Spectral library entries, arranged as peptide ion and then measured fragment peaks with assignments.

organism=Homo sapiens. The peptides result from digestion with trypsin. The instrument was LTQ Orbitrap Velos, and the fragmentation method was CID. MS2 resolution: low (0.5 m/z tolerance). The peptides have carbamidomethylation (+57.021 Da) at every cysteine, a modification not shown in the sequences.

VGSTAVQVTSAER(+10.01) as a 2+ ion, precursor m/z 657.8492
(299.2 8)
(380.2 14)
(398.3 14)
(472.2 37) "y(4)"
(515.2 12) "b(6)"
(527.2 8)
(534.3 8)
(542.8 13)
(551.7 36)
(553.2 10)
(556.3 8)
(557.3 7)
(564.5 39)
(565.3 40)
(570.5 9)
(572.2 14)
(573.2 70) "y(5)"
(574.2 13) "y(5)+i"
(576.9 9)
(584.4 9)
(585.7 8)
(587.1 13)
(590.4 13)
(599.3 11)
(601.5 9)
(603.6 8)
(605.0 31)
(605.8 11)
(607.3 9)
(608.4 16) "y(12)^2"
(611.2 10)
(613.3 16)
(616.4 10)
(617.4 11)
(620.2 9)
(621.5 10)
(622.6 53)
(623.4 10)
(624.6 14)
(625.4 20)
(626.3 12)
(627.3 17)
(629.2 7)
(631.3 20)
(671.3 11)
(672.3 56) "y(6)"
(677.3 15)
(706.1 11)
(707.3 9)
(716.4 8)
(724.3 8) "b(8)-H2O"
(742.4 10) "b(8)"
(799.5 19)
(800.4 100) "y(7)"
(801.3 33) "y(7)+i"
(807.4 12)
(877.4 8)
(898.5 12)
(899.4 60) "y(8)"
(900.5 21) "y(8)+i"
(937.4 13)
(938.4 11)
(970.5 15) "y(9)"
(971.4 8) "y(9)+i"
Confidence: very strong, 99%

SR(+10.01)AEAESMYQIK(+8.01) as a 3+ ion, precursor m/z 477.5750
(222.5 6)
(260.1 12)
(287.3 9)
(305.1 9)
(327.6 7) "b(6)^2"
(345.6 8)
(362.2 8)
(370.4 9)
(371.4 10) "b(7)^2"
(380.6 9)
(389.5 28) "y(6)^2"
(390.2 9)
(396.4 10)
(405.4 7)
(408.3 6)
(419.1 24)
(420.0 7)
(422.5 7)
(424.4 22)
(427.5 31)
(428.4 14)
(436.5 11)
(438.4 7)
(441.4 7)
(442.3 15)
(443.5 15)
(444.5 11)
(445.2 8)
(446.0 7)
(446.8 19)
(448.3 7)
(450.3 8)
(451.1 7)
(493.4 25)
(525.2 15) "b(5)"
(547.5 9)
(548.5 8)
(550.4 6)
(557.9 100)
(559.2 91) "y(4)"
(560.3 18) "y(4)+i"
(573.3 6)
(579.4 15)
(580.3 9)
(586.9 11)
(590.9 10)
(606.5 6)
(607.6 20)
(608.4 13)
(621.0 10)
(627.6 7)
(636.0 75)
(636.9 16)
(639.2 12)
(645.3 8)
(654.2 15) "b(6)"
(655.2 6) "b(6)+i"
(664.5 42)
(665.5 7)
(690.3 11) "y(5)"
(693.4 24)
(694.4 16)
(741.3 8) "b(7)"
(777.4 16) "y(6)"
Confidence: very strong, 98%

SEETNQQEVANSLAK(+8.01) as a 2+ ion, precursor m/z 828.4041
(383.4 10)
(426.2 13) "y(4)"
(480.3 8)
(536.3 12)
(537.3 10)
(538.2 8)
(540.2 33) "y(5)"
(544.2 10) "b(5)-NH3"
(588.0 8)
(606.6 7)
(608.5 7)
(610.3 7)
(611.3 100) "y(6)"
(612.3 23) "y(6)+i"
(647.4 7)
(649.5 9)
(654.2 8)
(672.2 16) "b(6)-NH3"
(677.4 10)
(689.2 10) "b(6)"
(703.4 8)
(707.4 9)
(710.4 60) "y(7)"
(711.4 20) "y(7)+i"
(712.2 11)
(720.4 8) "y(13)^2"
(721.4 7)
(765.3 13)
(766.4 9)
(775.2 10)
(776.1 21)
(783.3 7)
(792.9 10)
(793.6 29)
(794.4 8)
(799.4 7)
(800.2 15) "b(7)-NH3"
(839.4 28) "y(8)"
(840.4 19) "y(8)+i"
(892.3 10)
(893.3 8)
(912.3 9)
(928.3 8) "b(8)-H2O"
(929.3 14) "b(8)-NH3"
(946.3 7) "b(8)"
(950.4 18)
(951.4 8)
(966.5 9)
(967.4 53) "y(9)"
(968.4 28) "y(9)+i"
(1011.3 7)
(1024.4 10)
(1028.2 13)
(1045.3 10) "b(9)"
(1046.3 10)
(1078.4 17)
(1079.5 11)
(1095.4 22) "y(10)"
(1096.4 15) "y(10)+i"
(1116.3 7) "b(10)"
(1209.6 17) "y(11)"
(1210.6 9) "y(11)+i"
(1310.8 16)
(1311.5 11)
Confidence: very strong, 99%

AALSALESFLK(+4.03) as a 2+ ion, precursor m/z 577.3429
(201.2 6)
(211.2 8)
(254.3 5)
(256.2 8) "b(3)"
(272.1 6)
(283.2 16)
(325.2 6) "b(4)-H2O"
(343.2 12) "b(4)"
(351.2 5)
(386.3 8)
(396.2 24) "b(5)-H2O"
(397.3 6) "b(5)-H2O+i"
(409.2 5)
(411.3 20) "y(3)"
(412.3 5) "y(3)+i"
(414.3 14) "b(5)"
(415.2 8)
(464.3 6)
(497.4 37)
(498.3 40) "y(4)"
(499.2 19)
(500.0 5)
(506.1 78) "y(9)^2"
(506.8 28)
(509.3 13) "b(6)-H2O"
(517.1 6)
(519.1 7)
(527.2 23) "b(6)"
(528.4 5)
(533.0 21)
(534.1 6)
(536.5 6)
(538.3 6)
(541.4 10)
(542.2 21) "y(10)^2"
(546.4 9)
(547.3 9)
(549.2 7)
(550.4 5)
(609.4 6) "y(5)-H2O"
(626.5 11)
(627.3 80) "y(5)"
(628.3 37) "y(5)+i"
(638.4 6) "b(7)-H2O"
(656.3 21) "b(7)"
(698.4 5)
(739.4 15)
(740.4 100) "y(6)"
(741.4 37) "y(6)+i"
(743.3 20) "b(8)"
(810.5 8)
(811.5 77) "y(7)"
(812.4 35) "y(7)+i"
(872.5 6) "b(9)-H2O"
(880.6 7) "y(8)-H2O"
(890.5 6) "b(9)"
(897.5 13)
(898.5 87) "y(8)"
(899.5 43) "y(8)+i"
(985.6 7) "b(10)-H2O"
(1003.5 19) "b(10)"
(1004.5 15) "b(10)+i"
(1011.6 28) "y(9)"
(1012.5 18) "y(9)+i"
Confidence: very strong, 99%

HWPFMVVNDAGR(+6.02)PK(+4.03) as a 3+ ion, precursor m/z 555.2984
(296.2 16)
(324.2 35) "b(2)"
(376.3 9)
(384.3 10) "y(7)^2"
(406.2 11)
(427.2 11)
(433.5 9)
(445.2 11)
(466.2 8)
(467.3 19) "y(4)"
(473.2 12)
(474.2 7)
(475.2 7)
(478.6 8)
(489.2 8)
(517.8 11)
(519.0 9)
(520.0 18)
(521.1 10)
(568.1 11)
(583.3 7)
(621.9 9)
(626.5 9)
(633.3 11)
(635.3 7) "y(6)-H2O"
(636.2 30)
(637.3 17)
(639.8 15)
(653.5 26) "y(6)"
(654.3 9) "y(6)+i"
(655.4 7)
(661.5 20)
(662.4 20)
(663.6 8)
(664.3 30)
(665.3 13)
(670.1 42)
(671.0 100) "y(12)^2"
(671.8 25)
(687.3 7)
(689.6 13)
(699.2 42) "b(5)"
(700.2 21) "b(5)+i"
(709.9 11)
(717.6 7)
(718.4 9)
(726.3 11)
(750.5 8)
(751.4 8)
(754.0 14)
(755.0 14)
(763.7 32) "y(13)^2"
(764.5 24)
(766.3 16)
(767.4 36) "y(7)"
(768.3 20) "y(7)+i"
(782.6 30)
(783.5 8)
(798.3 46) "b(6)"
(799.3 23) "b(6)+i"
(816.3 8)
(866.4 15) "y(8)"
(867.4 12)
(897.3 12) "b(7)"
Confidence: very strong, 99%